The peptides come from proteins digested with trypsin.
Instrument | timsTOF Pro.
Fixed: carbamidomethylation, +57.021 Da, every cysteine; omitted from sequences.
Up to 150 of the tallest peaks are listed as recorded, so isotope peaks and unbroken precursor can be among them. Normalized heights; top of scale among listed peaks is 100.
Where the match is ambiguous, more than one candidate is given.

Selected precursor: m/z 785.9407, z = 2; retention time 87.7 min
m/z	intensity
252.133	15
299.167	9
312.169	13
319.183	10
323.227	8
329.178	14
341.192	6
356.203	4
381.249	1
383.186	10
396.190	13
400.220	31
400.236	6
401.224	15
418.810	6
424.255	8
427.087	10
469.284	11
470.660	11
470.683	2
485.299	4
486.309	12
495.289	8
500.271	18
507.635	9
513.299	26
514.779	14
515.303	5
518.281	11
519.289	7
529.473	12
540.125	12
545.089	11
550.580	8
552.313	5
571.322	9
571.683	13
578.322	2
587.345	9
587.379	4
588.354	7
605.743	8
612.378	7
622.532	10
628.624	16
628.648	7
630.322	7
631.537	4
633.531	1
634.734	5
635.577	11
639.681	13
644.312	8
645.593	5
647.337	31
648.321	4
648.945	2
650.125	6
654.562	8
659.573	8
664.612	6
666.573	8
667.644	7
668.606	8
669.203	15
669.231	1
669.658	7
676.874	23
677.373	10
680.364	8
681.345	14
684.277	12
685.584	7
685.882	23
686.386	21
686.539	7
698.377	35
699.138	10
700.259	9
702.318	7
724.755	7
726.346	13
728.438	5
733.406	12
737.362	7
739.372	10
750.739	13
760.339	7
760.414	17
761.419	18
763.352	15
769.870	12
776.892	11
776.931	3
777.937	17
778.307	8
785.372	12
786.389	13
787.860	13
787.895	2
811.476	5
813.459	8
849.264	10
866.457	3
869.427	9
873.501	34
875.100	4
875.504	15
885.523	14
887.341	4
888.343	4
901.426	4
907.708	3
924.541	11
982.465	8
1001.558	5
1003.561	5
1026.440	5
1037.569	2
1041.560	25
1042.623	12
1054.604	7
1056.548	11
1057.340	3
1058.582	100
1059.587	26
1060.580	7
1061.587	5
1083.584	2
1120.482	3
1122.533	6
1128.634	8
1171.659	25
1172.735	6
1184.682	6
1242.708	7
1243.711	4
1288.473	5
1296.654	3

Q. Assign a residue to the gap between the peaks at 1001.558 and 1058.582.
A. The observed gap, 57.024, agrees with the residue mass of glycine (G), 57.021.

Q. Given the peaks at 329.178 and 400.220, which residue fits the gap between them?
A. The gap amounts to 71.042; the matching residue is alanine (A) at residue mass 71.037.

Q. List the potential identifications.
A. SLQALGQIIETELR (99%)

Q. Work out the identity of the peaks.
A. 329.178: b3 | 383.186: b4-NH3 | 400.220: b4 | 401.224: b4 iso1 | 495.289: b5-H2O | 500.271: y4-H2O | 513.299: b5 | 552.313: b6-H2O | 647.337: y5 | 676.874: y12-H2O 2+ | 677.373: y12-H2O 2+ iso1 | 680.364: b7-H2O | 681.345: b7-NH3 | 685.882: y12 2+ | 686.386: y12 2+ iso1 | 698.377: b7 | 733.406: y13-H2O 2+ | 760.414: y6 | 776.931: prec-H2O 2+ | 811.476: b8 | 873.501: y7 | 924.541: b9 | 1001.558: y8 | 1041.560: y9-NH3 | 1058.582: y9 | 1059.587: y9 iso1 | 1171.659: y10 | 1242.708: y11 | 1243.711: y11 iso1